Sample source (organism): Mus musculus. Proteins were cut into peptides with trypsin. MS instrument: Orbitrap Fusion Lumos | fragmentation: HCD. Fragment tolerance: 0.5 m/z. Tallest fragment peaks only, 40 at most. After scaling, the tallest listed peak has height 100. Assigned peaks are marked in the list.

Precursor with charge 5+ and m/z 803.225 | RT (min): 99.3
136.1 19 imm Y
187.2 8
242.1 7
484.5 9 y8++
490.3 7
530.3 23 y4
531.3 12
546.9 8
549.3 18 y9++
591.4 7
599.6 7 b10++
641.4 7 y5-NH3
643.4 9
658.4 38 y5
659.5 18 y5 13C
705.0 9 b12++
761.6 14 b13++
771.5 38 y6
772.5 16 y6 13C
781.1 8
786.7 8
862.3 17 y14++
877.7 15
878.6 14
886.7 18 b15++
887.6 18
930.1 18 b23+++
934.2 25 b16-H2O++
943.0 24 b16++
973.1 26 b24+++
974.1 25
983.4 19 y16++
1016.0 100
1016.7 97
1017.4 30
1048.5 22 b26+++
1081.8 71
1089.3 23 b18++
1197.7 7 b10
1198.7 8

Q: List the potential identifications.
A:
* AEIQRFESVHPNIYSIYELLERVEEPVLQNQIR [high, 99%]

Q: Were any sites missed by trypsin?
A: Count: 2. Location: after R5 and R22.

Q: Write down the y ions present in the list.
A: y4, y5, y6, y8, y9, y14 and y16.